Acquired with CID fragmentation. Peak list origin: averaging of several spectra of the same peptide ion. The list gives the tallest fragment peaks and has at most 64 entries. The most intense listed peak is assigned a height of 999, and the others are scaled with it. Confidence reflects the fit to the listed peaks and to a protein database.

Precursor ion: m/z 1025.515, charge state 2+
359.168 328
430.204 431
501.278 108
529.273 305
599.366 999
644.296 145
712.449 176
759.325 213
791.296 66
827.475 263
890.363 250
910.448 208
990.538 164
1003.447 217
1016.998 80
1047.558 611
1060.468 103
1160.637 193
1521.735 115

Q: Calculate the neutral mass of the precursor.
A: 2049.015 Da, obtained as 2 × (m/z − 1.00728).

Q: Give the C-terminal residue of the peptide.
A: Lysine (K).

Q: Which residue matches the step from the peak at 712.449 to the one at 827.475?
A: The gap comes to 115.026. The residue that fits is aspartate (D), residue mass 115.027.

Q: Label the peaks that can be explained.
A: y5 at 599.366 | y6 +I at 712.449 | y7 +D at 827.475 | y8 +Y at 990.538 | y9 +G at 1047.558 | y10 +L at 1160.637 | y13 +DDM at 1521.735 | y16 2+ +QAV at 910.448 | b3 +MVQ at 359.168 | b4 +A at 430.204 | b5 +V at 529.273 | b6 +D at 644.296 | b7 +D at 759.325 | b8 +M at 890.363 | b9 +L at 1003.447 | b10 +G at 1060.468 | a5 at 501.278 | prec-NH3 2+ at 1016.998

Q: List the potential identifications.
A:
* MVQAVDDMLGYDIPELLK - 99%